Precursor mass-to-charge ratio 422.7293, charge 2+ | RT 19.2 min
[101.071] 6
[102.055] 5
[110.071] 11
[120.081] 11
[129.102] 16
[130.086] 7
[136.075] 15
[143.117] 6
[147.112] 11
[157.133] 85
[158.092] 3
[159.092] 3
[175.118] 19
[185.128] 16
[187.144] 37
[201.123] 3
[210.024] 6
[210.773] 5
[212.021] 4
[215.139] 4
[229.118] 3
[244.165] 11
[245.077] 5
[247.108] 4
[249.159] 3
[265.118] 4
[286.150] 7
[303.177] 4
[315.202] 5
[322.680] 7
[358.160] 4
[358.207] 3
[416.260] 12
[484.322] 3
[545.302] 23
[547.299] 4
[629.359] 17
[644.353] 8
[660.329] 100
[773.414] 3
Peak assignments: nothing assigned
Best hit: no reliable match
Observed mass: 843.444 Da

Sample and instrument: The analysed material came from Actinia fragacea. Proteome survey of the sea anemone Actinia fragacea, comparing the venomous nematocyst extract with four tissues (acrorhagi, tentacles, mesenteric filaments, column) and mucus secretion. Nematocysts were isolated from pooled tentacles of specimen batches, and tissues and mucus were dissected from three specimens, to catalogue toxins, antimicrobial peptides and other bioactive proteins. Sample conditions: extract: SDT buffer protein extract, trypsin digest. Proteins were proteolysed with trypsin. The measurements used Q Exactive HF as the mass spectrometer and HCD for fragmentation.